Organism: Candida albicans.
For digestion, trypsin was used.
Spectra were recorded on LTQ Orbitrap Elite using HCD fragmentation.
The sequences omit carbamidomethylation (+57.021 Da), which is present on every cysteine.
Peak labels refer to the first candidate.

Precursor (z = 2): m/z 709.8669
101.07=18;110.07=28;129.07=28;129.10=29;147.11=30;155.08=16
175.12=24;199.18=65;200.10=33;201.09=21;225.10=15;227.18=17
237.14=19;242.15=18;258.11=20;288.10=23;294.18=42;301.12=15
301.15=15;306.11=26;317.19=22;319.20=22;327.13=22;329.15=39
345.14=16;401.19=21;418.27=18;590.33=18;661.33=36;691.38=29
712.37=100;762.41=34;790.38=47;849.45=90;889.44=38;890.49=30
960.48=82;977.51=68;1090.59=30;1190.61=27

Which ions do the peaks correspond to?
| m/z | ion |
|---|---|
| 175.12 | y1 +R |
| 590.33 | y6 |
| 691.38 | y7 +T |
| 762.41 | y8 +A |
| 849.45 | y9 +S |
| 977.51 | y10 +Q |
| 1090.59 | y11 +L |
| 129.07 | b2 +AG |
| 200.10 | b3 +A |
| 329.15 | b4 +E |
| 960.48 | y10-NH3 |
| 101.07 | a2 |
| 301.15 | a4 |
| 242.15 | int AAV |
| 258.11 | int GAE |

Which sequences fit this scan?
AGAELQSATSAAVSR
Probability correct: 99%
Other possibilities: none

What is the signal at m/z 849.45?
m/z 849.45 corresponds to y9, i.e. the last 9 residues (SATSAAVSR), charge 1+.

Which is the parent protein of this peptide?
Mitochondrial outer membrane protein OM14 C-terminal domain-containing protein (CAALFM_C101490WA, Q5A8Z9), residues 113 to 127.